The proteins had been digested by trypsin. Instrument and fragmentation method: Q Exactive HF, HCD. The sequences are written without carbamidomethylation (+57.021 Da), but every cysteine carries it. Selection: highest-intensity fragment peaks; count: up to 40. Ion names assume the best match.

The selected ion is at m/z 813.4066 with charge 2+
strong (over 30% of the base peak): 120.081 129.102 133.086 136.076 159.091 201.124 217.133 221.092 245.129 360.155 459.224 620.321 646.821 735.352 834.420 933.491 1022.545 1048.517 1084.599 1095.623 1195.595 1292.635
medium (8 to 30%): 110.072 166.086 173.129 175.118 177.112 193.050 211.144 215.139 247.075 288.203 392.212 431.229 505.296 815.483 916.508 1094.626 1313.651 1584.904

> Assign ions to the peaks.
y4 (392.212) | y5 (505.296) | y6 (620.321) | y7 (735.352) | y8 (834.420) | y9 (933.491) | y10 (1048.517) | y11 (1195.595) | y12 (1292.635) | y12++ (646.821) | b2 (221.092) | b4 (431.229) | y1-H2O (129.102) | internal IP (211.144) | internal LT (215.139) | internal PF-CO (217.133) | internal PF (245.129) | internal PFD (360.155) | internal PFDV (459.224) | F immonium (120.081) | Y immonium (136.076)

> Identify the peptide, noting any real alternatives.
YGIPFDVVDDLTGSK (very high)

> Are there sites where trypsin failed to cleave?
Missed sites: 0.